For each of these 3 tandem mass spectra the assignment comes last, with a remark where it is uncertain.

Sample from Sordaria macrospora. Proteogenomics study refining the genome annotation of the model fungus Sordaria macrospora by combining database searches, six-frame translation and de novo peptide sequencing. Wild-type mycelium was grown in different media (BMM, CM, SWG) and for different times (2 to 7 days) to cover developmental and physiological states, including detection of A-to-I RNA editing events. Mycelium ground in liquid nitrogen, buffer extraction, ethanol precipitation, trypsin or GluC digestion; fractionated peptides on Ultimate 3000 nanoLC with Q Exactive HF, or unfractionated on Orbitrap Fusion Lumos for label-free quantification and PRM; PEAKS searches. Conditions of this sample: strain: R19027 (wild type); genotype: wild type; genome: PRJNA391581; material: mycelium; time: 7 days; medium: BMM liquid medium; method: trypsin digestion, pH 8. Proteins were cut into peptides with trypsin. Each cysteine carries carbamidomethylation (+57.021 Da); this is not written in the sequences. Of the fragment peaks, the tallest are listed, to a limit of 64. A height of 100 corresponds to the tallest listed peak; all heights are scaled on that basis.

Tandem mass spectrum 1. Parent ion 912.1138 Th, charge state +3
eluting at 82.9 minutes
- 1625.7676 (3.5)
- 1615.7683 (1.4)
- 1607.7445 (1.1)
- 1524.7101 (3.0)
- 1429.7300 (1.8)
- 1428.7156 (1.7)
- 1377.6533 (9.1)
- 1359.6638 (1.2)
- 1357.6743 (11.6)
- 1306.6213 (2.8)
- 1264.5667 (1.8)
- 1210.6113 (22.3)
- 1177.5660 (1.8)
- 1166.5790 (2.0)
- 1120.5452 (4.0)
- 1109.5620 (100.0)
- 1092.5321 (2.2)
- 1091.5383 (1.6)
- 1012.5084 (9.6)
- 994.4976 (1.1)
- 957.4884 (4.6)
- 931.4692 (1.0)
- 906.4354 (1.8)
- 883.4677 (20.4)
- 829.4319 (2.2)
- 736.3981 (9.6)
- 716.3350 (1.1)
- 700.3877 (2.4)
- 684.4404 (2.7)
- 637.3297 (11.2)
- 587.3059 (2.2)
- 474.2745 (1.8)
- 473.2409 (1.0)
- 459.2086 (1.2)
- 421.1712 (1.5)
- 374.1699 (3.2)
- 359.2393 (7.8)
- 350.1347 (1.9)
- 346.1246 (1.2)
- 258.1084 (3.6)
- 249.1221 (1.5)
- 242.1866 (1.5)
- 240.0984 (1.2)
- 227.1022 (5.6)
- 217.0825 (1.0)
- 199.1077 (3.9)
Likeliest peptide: LKSEELEQYGEAFTPEFVYDAIR
Probability: 0.99
Molecular formula: C125H184N28O41; Mass error: +0.8 ppm; Species: Sordaria macrospora; Observed mass: 2733.320 Da; Order not shown by the fragments: L1-K2, S3-E5, Y19-D20, A21-R23
Peak identities:
- 1625.7676 (3.5) [b14]
- 1615.7683 (1.4) [?]
- 1607.7445 (1.1) [b14-H2O]
- 1524.7101 (3.0) [b13]
- 1429.7300 (1.8) [y12 iso1]
- 1428.7156 (1.7) [y12]
- 1377.6533 (9.1) [b12]
- 1359.6638 (1.2) [?]
- 1357.6743 (11.6) [y11]
- 1306.6213 (2.8) [b11]
- 1264.5667 (1.8) [?]
- 1210.6113 (22.3) [y10]
- 1177.5660 (1.8) [b10]
- 1166.5790 (2.0) [?]
- 1120.5452 (4.0) [b9]
- 1109.5620 (100.0) [y9]
- 1092.5321 (2.2) [y9-NH3]
- 1091.5383 (1.6) [?]
- 1012.5084 (9.6) [y8]
- 994.4976 (1.1) [y8-H2O]
- 957.4884 (4.6) [b8]
- 931.4692 (1.0) [?]
- 906.4354 (1.8) [parent-NH3 3+]
- 883.4677 (20.4) [y7]
- 829.4319 (2.2) [b7]
- 736.3981 (9.6) [y6]
- 716.3350 (1.1) [?]
- 700.3877 (2.4) [b6]
- 684.4404 (2.7) [?]
- 637.3297 (11.2) [y5]
- 587.3059 (2.2) [b5]
- 474.2745 (1.8) [?]
- 473.2409 (1.0) [int PEFV]
- 459.2086 (1.2) [int SEEL]
- 421.1712 (1.5) [int EQY]
- 374.1699 (3.2) [int PEF]
- 359.2393 (7.8) [y3]
- 350.1347 (1.9) [int YGE]
- 346.1246 (1.2) [int SEE]
- 258.1084 (3.6) [int EQ]
- 249.1221 (1.5) [int FT]
- 242.1866 (1.5) [b2]
- 240.0984 (1.2) [int EQ-H2O]
- 227.1022 (5.6) [int PE]
- 217.0825 (1.0) [int SE]
- 199.1077 (3.9) [int TP]

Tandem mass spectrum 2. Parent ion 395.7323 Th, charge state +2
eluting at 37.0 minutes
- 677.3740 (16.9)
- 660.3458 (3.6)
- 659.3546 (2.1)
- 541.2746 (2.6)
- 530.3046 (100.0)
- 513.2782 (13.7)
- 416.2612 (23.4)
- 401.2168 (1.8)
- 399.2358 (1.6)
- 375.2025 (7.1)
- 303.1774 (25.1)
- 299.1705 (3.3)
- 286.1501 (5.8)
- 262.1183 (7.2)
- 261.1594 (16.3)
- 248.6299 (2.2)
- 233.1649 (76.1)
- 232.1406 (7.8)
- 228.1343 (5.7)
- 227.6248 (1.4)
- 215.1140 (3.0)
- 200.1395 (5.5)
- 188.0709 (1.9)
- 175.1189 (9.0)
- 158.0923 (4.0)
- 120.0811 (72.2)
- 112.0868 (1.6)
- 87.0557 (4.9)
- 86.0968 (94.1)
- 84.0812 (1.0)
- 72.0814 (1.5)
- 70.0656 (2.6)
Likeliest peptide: IFGGQLR
Probability: 0.75
Competing matches: IFGGLQR (0.10)
The peaks leave doubt about the order of one residue pair.
Observed mass: 789.450 Da
Peak identities, taking the likeliest candidate:
- 677.3740 (16.9) [y6]
- 660.3458 (3.6) [y6-NH3]
- 659.3546 (2.1) [?]
- 541.2746 (2.6) [?]
- 530.3046 (100.0) [y5]
- 513.2782 (13.7) [y5-NH3]
- 416.2612 (23.4) [y3]
- 401.2168 (1.8) [?]
- 399.2358 (1.6) [y3-NH3]
- 375.2025 (7.1) [b4]
- 303.1774 (25.1) [?]
- 299.1705 (3.3) [int GQL]
- 286.1501 (5.8) [?]
- 262.1183 (7.2) [int FGG]
- 261.1594 (16.3) [b2]
- 248.6299 (2.2) [?]
- 233.1649 (76.1) [a2]
- 232.1406 (7.8) [?]
- 228.1343 (5.7) [?]
- 227.6248 (1.4) [?]
- 215.1140 (3.0) [?]
- 200.1395 (5.5) [?]
- 188.0709 (1.9) [?]
- 175.1189 (9.0) [y1]
- 158.0923 (4.0) [y1-NH3]
- 120.0811 (72.2) [Imm-F]
- 112.0868 (1.6) [Imm-R-NH3]
- 87.0557 (4.9) [?]
- 86.0968 (94.1) [Imm-L/I]
- 84.0812 (1.0) [?]
- 72.0814 (1.5) [?]
- 70.0656 (2.6) [?]

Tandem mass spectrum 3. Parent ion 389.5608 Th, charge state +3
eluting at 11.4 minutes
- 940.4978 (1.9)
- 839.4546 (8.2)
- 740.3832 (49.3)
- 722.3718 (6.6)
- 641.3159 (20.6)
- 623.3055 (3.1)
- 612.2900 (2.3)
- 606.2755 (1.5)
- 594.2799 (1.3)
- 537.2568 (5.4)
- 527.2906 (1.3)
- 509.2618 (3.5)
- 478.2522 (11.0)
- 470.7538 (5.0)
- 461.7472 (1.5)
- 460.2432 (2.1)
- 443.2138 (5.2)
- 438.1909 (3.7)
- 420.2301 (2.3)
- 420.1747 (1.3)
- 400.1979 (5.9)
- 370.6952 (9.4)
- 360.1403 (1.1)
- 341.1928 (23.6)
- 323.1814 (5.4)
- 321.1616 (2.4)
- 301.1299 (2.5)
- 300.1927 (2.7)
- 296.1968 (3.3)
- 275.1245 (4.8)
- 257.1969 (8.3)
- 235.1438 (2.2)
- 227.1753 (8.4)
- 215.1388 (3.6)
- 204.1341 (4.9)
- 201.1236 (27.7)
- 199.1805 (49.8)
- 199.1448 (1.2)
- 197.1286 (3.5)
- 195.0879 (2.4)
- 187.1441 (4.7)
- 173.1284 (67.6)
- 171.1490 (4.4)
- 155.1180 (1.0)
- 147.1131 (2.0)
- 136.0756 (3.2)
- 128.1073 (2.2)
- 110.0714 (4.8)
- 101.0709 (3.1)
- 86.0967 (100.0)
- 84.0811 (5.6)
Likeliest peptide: LITVVYHHGK
Probability: 0.99
Molecular formula: C55H87N15O13; Mass error: -0.2 ppm; Species: Sordaria macrospora; Observed mass: 1165.661 Da; Order not shown by the fragments: none
Peak identities:
- 940.4978 (1.9) [y8]
- 839.4546 (8.2) [y7]
- 740.3832 (49.3) [y6]
- 722.3718 (6.6) [?]
- 641.3159 (20.6) [y5]
- 623.3055 (3.1) [?]
- 612.2900 (2.3) [?]
- 606.2755 (1.5) [?]
- 594.2799 (1.3) [?]
- 537.2568 (5.4) [int VYHH]
- 527.2906 (1.3) [y9 2+]
- 509.2618 (3.5) [?]
- 478.2522 (11.0) [y4]
- 470.7538 (5.0) [y8 2+]
- 461.7472 (1.5) [y8-H2O 2+]
- 460.2432 (2.1) [y4-H2O]
- 443.2138 (5.2) [?]
- 438.1909 (3.7) [int YHH]
- 420.2301 (2.3) [y7 2+]
- 420.1747 (1.3) [?]
- 400.1979 (5.9) [int VYH]
- 370.6952 (9.4) [y6 2+]
- 360.1403 (1.1) [?]
- 341.1928 (23.6) [y3]
- 323.1814 (5.4) [y3-H2O]
- 321.1616 (2.4) [y5 2+]
- 301.1299 (2.5) [int YH]
- 300.1927 (2.7) [int TVV]
- 296.1968 (3.3) [?]
- 275.1245 (4.8) [int HH]
- 257.1969 (8.3) [?]
- 235.1438 (2.2) [?]
- 227.1753 (8.4) [b2]
- 215.1388 (3.6) [int IT]
- 204.1341 (4.9) [y2]
- 201.1236 (27.7) [int TV]
- 199.1805 (49.8) [a2]
- 199.1448 (1.2) [int VV]
- 197.1286 (3.5) [int IT-H2O]
- 195.0879 (2.4) [int HG]
- 187.1441 (4.7) [int IT-CO]
- 173.1284 (67.6) [int TV-CO]
- 171.1490 (4.4) [int VV-CO]
- 155.1180 (1.0) [?]
- 147.1131 (2.0) [y1]
- 136.0756 (3.2) [Imm-Y]
- 128.1073 (2.2) [?]
- 110.0714 (4.8) [Imm-H]
- 101.0709 (3.1) [?]
- 86.0967 (100.0) [Imm-L/I]
- 84.0811 (5.6) [Imm-K-NH3]